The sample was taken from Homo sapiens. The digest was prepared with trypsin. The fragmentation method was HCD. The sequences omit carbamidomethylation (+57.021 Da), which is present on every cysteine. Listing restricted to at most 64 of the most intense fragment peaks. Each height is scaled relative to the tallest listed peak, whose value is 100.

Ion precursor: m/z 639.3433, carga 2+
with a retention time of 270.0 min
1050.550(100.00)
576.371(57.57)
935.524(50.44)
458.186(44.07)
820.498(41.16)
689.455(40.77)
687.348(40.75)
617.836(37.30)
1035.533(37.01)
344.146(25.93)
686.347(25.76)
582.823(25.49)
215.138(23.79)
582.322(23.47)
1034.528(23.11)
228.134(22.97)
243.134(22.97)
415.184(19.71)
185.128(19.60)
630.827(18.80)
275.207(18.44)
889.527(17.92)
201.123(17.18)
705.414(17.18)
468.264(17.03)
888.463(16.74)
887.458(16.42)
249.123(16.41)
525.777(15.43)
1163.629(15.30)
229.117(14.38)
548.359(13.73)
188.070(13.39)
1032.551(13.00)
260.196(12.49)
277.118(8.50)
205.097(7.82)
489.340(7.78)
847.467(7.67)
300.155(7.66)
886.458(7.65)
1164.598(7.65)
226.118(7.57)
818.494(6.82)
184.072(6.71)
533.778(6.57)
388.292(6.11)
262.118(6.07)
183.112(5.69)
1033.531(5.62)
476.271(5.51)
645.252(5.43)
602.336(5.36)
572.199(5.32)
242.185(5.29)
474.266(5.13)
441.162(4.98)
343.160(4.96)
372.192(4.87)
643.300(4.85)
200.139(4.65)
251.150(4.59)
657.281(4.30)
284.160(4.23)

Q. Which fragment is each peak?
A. 183.112 IS-H2O internal, 200.139 a2, 201.123 IS internal, 215.138 TL internal, 228.134 b2, 229.117 LD internal, 242.185 LK internal, 275.207 y2, 343.160 b3, 344.146 LDD internal, 388.292 y3, 458.186 b4, 468.264 y8^2+, 489.340 y4, 525.777 y9^2+, 576.371 y5, 582.322 y10^2+, 582.823 y10^2+ isotope, 630.827 parent-NH3^2+, 689.455 y6, 820.498 y7, 935.524 y8, 1033.531 y9-NH3, 1050.550 y9, 1163.629 y10

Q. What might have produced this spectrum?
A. (carb)-ALDDMISTLKK (confident)

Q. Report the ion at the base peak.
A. m/z: 1050.550 | Ion: y9 | Description: the last 9 residues (DDMISTLKK), charge 1+

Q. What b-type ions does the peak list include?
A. b2, b3 and b4.